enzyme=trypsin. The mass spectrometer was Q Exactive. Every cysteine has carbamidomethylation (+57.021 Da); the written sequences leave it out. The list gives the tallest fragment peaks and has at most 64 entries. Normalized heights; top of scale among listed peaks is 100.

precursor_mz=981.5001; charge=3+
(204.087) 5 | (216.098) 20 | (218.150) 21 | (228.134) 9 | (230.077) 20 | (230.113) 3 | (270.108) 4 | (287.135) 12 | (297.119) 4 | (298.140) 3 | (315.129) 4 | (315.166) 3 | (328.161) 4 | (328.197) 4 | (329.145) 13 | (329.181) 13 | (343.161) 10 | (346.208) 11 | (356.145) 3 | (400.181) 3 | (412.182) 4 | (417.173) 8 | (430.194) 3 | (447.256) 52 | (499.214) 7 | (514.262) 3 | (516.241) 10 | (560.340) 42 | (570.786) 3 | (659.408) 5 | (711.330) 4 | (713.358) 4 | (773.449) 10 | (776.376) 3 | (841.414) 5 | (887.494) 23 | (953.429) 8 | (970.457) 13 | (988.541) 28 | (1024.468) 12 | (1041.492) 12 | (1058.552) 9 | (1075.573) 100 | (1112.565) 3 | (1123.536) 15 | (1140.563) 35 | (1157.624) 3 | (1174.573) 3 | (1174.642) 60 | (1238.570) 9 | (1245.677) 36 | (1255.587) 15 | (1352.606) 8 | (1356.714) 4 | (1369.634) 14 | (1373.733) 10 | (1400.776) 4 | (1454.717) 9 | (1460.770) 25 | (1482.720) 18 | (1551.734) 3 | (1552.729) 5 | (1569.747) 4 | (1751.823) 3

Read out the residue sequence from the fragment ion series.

Charge 3+ and m/z 981.5001 put the neutral mass of the precursor at 2941.478 Da.

Reading from the C-terminal end, the y series starts at water plus a proton (19.018):
y2 218.150: +199.132 = a gap consistent with A + K
y3 346.208: +128.058 = Q
y4 447.256: +101.048 = T
y5 560.340: +113.084 = L/I
y6 659.408: +99.068 = V
y7 773.449: +114.041 = N
y8 887.494: +114.045 = N
y9 988.541: +101.047 = T
y10 1075.573: +87.032 = S
y11 1174.642: +99.069 = V
y12 1245.677: +71.035 = A
y13 1373.733: +128.056 = Q
y14 1460.770: +87.037 = S
Gap between the last y ion and the whole peptide (MH+): 1481.72 = a gap, not read here

Stepping through the b ions from the N-terminus, beginning from a proton (1.007):
b ion 315.129: +314.122 = a gap consistent with Q + W
b ion 713.358: +398.229 = a gap, not read here
b ion 841.414: +128.056 = Q
b ion 970.457: +129.043 = E
b ion 1041.492: +71.035 = A
b ion 1140.563: +99.071 = V
b ion 1255.587: +115.024 = D
b ion 1369.634: +114.047 = N
b ion 1482.720: +113.086 = L/I
b ion 1569.747: +87.027 = S

That gives {314.122}{398.229}QEAVDNLSQAVSTNNVLTQ{199.132}; these steps do not settle the rest. Any L could be I.

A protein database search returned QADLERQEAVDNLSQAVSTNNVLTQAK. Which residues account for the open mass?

314.122: QAD, 314.123 by calculation
398.229: LER, 398.228 by calculation
199.132: AK, 199.132 by calculation
Calculated mass 2941.474 Da; observed 2941.478 Da.

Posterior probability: 99%
Matched peaks: 218.150 y2+; 346.208 y3+; 447.256 y4+; 560.340 y5+; 659.408 y6+; 773.449 y7+; 887.494 y8+; 988.541 y9+; 1075.573 y10+; 1174.642 y11+; 1245.677 y12+; 1373.733 y13+; 1460.770 y14+; 315.129 b3+; 713.358 b6+; 841.414 b7+; 970.457 b8+; 1041.492 b9+; 1140.563 b10+; 570.786 b10++; 1255.587 b11+; 1369.634 b12+; 1482.720 b13+; 1569.747 b14+; 328.197 y3-H2O+; 329.181 y3-NH3+; 1058.552 y10-NH3+; 1157.624 y11-NH3+; 1356.714 y13-NH3+; 297.119 b3-H2O+; 953.429 b8-NH3+; 1024.468 b9-NH3+; 1123.536 b10-NH3+; 1238.570 b11-NH3+; 1352.606 b12-NH3+; 1551.734 b14-H2O+; 1552.729 b14-NH3+; 776.376 b14-H2O++; 1751.823 b16-NH3+; 287.135 a3+; 1112.565 a10+; 1454.717 a13+; 216.098 internal-SQ; 228.134 internal-NL; 230.077 internal-DN; 230.113 internal-TQ; 315.166 internal-NLS; 328.161 internal-NNV; 329.145 internal-QEA; 343.161 internal-DNL; 400.181 internal-AVDN; 417.173 internal-STNN; 430.194 internal-DNLS; 514.262 internal-DLER